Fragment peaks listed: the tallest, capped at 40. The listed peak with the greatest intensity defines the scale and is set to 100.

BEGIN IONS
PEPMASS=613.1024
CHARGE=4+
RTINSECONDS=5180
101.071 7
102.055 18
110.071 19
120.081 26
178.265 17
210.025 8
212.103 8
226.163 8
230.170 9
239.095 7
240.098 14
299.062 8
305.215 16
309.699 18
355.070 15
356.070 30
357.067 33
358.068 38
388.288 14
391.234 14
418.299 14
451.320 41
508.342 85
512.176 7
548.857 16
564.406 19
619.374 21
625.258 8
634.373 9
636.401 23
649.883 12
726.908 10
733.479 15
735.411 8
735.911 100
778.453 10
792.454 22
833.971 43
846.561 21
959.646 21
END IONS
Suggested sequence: [+304.2071]-LLTTILHSDGDLTEQGK[+304.2071], 0.99
Mods: a TMTpro tag on the N-terminus and a TMTpro tag on K17 | Elemental formula: C95[13C]14H183N23[15N]4O35 | Intensity explained: 61% | Bond coverage: 11 of 16 | Source protein: Sister chromatid cohesion protein PDS5 homolog B (Pds5b, Q4VA53) | Position in protein: 853-869 | Taxon: Mus musculus
Peaks accounted for: 451.320 = y1, 226.163 = y1 2+, 508.342 = y2, 636.401 = y3, 418.299 = b1, 733.479 = b4, 846.561 = b5, 959.646 = b6, 548.857 = b7 2+, 649.883 = b9 2+, 735.911 = b11 2+, 792.454 = b12 2+, 619.374 = y3-NH3, 726.908 = b11-H2O 2+, 833.971 = b13-H2O 2+, 101.071 = immonium Q, 102.055 = immonium E, 110.071 = immonium H, 305.215 = intact tag

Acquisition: This sample is of Mus musculus origin. Sample conditions: material: heart. Protease used: trypsin. Data were collected with HCD fragmentation on Orbitrap Fusion Lumos.